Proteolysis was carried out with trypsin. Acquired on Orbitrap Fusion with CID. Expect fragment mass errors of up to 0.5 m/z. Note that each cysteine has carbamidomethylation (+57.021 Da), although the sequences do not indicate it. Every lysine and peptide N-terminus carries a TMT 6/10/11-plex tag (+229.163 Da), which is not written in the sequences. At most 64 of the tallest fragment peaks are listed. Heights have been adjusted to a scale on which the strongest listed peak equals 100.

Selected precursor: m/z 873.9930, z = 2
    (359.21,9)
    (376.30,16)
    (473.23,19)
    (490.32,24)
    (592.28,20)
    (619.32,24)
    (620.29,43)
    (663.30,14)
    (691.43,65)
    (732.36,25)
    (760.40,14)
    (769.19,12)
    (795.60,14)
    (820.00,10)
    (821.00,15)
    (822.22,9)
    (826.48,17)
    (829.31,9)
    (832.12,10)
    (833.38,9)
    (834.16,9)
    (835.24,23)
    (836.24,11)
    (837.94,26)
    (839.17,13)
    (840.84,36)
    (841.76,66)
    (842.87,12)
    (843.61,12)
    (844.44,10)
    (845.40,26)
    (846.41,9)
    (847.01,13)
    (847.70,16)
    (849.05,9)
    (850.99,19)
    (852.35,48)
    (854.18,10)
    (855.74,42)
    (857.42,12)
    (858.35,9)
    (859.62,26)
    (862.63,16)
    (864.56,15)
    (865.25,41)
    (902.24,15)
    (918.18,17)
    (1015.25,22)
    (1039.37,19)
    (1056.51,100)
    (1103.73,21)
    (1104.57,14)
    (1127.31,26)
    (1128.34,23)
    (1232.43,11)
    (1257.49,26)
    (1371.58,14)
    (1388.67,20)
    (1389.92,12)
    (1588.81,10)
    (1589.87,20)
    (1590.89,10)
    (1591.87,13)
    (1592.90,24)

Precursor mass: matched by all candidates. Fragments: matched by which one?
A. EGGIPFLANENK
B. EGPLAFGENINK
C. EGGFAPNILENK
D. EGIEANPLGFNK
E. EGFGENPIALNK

Chosen: C (EGGFAPNILENK). Matches among the b and y ions: 9 for A, 8 for B, 16 for C, 7 for D and 8 for E.

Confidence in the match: high, 99%
Ion assignments: 1056.51 [y7], 691.43 [b5], 620.29 [b4], 865.25 [p-18^2], 1127.31 [y8], 1257.49 [b10], 845.40 [y5], 732.36 [y4], 619.32 [y3], 490.32 [y2], 1128.34 [y8 13C], 1015.25 [b8], 592.28 [a4], 1388.67 [y11], 473.23 [b3], 376.30 [y1], 902.24 [b7], 663.30 [a5], 1371.58 [b11], 846.41 [y5 13C], 359.21 [b1]